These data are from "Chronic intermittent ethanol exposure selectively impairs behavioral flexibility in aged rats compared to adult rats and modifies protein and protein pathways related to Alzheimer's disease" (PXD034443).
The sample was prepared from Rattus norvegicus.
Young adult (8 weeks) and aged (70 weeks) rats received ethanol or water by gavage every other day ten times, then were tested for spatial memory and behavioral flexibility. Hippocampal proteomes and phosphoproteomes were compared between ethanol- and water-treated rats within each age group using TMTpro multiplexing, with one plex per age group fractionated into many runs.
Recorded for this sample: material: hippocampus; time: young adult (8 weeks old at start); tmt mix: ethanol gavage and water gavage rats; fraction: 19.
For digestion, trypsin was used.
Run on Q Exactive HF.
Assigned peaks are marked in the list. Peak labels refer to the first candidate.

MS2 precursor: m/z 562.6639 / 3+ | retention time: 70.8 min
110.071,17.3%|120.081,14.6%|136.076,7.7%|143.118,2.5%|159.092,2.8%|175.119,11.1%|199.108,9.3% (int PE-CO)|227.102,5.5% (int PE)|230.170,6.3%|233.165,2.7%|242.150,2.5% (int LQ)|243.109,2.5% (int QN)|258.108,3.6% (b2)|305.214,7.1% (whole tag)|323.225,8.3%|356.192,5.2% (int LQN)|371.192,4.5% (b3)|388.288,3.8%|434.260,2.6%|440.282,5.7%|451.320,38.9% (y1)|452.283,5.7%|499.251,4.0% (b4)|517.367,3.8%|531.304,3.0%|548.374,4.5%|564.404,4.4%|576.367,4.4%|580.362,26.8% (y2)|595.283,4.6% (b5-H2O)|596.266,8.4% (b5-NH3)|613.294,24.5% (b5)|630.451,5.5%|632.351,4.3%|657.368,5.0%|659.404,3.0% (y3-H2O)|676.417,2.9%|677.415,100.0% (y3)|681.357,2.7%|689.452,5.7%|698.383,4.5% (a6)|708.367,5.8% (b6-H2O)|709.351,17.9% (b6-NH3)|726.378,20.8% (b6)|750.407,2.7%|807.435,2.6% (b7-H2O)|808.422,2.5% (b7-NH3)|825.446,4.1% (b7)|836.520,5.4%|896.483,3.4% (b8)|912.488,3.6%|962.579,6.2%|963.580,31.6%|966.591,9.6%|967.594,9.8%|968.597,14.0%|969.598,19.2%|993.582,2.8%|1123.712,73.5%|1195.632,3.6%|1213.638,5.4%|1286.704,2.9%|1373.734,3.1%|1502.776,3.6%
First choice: QELQNLVAIPEK[TMTpro] (very high)
Modifications: a TMTpro tag on K12
Formula: C69[13C]7H129N17[15N]2O23
Theoretical neutral mass: 1684.9684 Da
Mass error: +0.9 ppm
Share of listed intensity explained: 48%
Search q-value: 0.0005
Source protein: bMERB domain-containing protein 1 (Bmerb1, Q5FVJ5)
Precursor neutral mass: 1684.970 Da
Order not fixed by the main ion series: Q1-E2